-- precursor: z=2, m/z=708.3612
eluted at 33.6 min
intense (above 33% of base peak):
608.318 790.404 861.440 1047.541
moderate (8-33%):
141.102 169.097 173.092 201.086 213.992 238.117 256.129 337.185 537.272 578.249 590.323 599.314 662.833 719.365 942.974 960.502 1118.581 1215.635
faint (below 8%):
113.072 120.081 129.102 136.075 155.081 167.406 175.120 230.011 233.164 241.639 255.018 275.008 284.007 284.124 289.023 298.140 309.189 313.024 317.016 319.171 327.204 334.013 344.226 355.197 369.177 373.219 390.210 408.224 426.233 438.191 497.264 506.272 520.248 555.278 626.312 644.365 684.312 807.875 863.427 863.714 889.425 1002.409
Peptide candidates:
1. AEPASVAAESLAGSR (very strong, 99%)
Modified residues: none
Calculated mass: 1414.7052 Da
Share of listed intensity explained: 74%
Protein: Exosome complex component RRP40 (EXOSC3, Q9NQT5)
Neutral mass: 1414.708 Da
Order not fixed by the main ion series: A1-E2, S10-L11, G13-S14
Fragment annotation:
- 175.120: y1
- 319.171: y3
- 390.210: y4
- 590.323: y6
- 719.365: y7
- 790.404: y8
- 861.440: y9
- 960.502: y10
- 1047.541: y11
- 1118.581: y12
- 1215.635: y13
- 608.318: y13^2+
- 201.086: b2
- 298.140: b3
- 369.177: b4
- 555.278: b6
- 626.312: b7
- 599.314: y13-H2O^2+
- 438.191: b5-H2O
- 537.272: b6-H2O
- 173.092: a2
- 141.102: internal-PA-CO
- 169.097: internal-PA
- 238.117: internal-PAS-H2O
- 256.129: internal-PAS
- 355.197: internal-PASV
- 426.233: internal-PASVA

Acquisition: In terms of species, the sample is from Homo sapiens. Protein digestion was performed with trypsin. The technique used to fragment the peptides was HCD.